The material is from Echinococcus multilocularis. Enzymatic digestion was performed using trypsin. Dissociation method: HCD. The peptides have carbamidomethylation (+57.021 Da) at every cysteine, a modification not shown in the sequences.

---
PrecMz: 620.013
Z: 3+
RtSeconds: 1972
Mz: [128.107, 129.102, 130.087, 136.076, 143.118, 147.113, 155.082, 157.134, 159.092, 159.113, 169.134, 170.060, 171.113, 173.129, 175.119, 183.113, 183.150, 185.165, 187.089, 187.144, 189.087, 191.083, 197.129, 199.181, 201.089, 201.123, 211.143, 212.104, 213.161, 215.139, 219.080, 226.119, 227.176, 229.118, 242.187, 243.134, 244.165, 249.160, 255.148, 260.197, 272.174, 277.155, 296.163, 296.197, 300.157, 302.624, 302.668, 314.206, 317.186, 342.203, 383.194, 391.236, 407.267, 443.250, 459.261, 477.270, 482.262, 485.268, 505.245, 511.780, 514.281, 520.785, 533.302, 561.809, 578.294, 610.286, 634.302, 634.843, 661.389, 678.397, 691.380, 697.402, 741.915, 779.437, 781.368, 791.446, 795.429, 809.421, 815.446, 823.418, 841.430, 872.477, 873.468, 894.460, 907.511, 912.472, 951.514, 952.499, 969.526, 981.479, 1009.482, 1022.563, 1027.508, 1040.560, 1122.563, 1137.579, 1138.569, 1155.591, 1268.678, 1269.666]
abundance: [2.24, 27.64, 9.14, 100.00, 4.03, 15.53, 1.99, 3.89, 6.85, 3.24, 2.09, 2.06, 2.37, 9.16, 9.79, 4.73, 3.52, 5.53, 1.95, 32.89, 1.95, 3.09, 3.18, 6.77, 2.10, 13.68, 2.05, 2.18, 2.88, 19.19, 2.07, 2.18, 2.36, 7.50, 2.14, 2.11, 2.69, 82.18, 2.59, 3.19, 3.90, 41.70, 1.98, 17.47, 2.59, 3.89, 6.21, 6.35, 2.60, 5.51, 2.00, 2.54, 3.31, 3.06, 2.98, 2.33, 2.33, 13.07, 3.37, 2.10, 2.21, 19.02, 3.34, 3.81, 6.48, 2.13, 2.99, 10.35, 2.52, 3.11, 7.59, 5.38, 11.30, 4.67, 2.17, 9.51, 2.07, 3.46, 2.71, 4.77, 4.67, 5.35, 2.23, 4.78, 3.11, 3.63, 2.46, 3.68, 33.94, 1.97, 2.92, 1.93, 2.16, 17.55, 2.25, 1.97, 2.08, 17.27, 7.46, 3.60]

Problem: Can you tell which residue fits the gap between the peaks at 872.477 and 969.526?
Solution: Measured gap 97.049 versus residue mass 97.053: a match to proline (P).

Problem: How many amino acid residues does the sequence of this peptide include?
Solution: Residue count: 16.

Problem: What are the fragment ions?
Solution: 147.11 [y1 +K], 260.20 [y2 +I], 407.27 [y3 +F], 678.40 [y5 +RD], 815.45 [y6 +H], 872.48 [y7 +G], 969.53 [y8 +P], 485.27 [y8^2+], 1040.56 [y9 +A], 520.79 [y9^2+], 1155.59 [y10 +D], 578.29 [y10^2+], 1268.68 [y11 +I], 634.84 [y11^2+], 691.38 [y12^2+ +I], 741.92 [y13^2+ +T], 791.45 [y14^2+ +V], 277.16 [b2 +YL], 477.27 [b4 +VT], 129.10 [y1-H2O], 130.09 [y1-NH3], 242.19 [y2-H2O], 951.51 [y8-H2O], 952.50 [y8-NH3], 1022.56 [y9-H2O], 511.78 [y9-H2O^2+], 1137.58 [y10-H2O], 1138.57 [y10-NH3], 459.26 [b4-H2O], 249.16 [a2], 155.08 [int. PG], 173.13 [int. VT-CO], 183.11 [int. VT-H2O], 185.17 [int. LV-CO], 187.14 [int. TI-CO], 197.13 [int. TI-H2O], 199.18 [int. II-CO], 201.12 [int. VT], 213.16 [int. LV], 215.14 [int. TI], 226.12 [int. APG], 227.18 [int. II], 229.12 [int. ID], 296.20 [int. LVT-H2O], 300.16 [int. IDA], 314.21 [int. LVT], 342.20 [int. IID], 443.25 [int. TIID], 136.08 [immonium Y]

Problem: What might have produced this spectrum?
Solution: YLVTIIDAPGHRDFIK 99%